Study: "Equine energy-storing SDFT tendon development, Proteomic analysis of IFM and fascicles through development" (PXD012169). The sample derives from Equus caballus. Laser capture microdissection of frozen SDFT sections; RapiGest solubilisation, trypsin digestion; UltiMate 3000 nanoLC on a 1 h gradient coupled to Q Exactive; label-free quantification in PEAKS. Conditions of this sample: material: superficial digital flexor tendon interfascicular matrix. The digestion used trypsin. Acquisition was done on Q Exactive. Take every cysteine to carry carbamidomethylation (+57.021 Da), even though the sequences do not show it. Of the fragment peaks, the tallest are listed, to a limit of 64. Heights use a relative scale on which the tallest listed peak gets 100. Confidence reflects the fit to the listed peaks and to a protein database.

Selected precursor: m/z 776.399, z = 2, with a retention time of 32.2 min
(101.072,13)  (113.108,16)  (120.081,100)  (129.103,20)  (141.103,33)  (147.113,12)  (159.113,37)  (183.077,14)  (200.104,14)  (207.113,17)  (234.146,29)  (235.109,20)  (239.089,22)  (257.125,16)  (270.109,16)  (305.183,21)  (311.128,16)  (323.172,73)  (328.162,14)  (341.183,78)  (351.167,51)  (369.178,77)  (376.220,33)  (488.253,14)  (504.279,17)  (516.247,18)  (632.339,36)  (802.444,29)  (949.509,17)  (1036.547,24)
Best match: (-17.03)-QASVFSFGLGAQAASK (99%)
Modified residues: cyclisation to pyroglutamate on the N-terminus | Theoretical neutral mass: 1550.7729 Da | Explained intensity: 78% | Residues whose order the peaks leave open: Q1-A2, G8-L9, G10-A11
Fragment assignments: imm(F) (120.081), a(4) (341.183), b(4) (369.178), b(4)-H2O (351.167), y(7) (632.339), y(4) (376.220), y(9) (802.444), y(2) (234.146), y(11) (1036.547), y(3) (305.183), int(FS) (235.109), y(1)-H2O (129.103), b(5) (516.247), y(10) (949.509), y(5) (504.279), int(FS-CO) (207.113), int(GAQ) (257.125), b(3) (270.109), int(GAQA) (328.162), b(2) (183.077), a(5) (488.253), int(AQ) (200.104), imm(Q) (101.072), y(1) (147.113)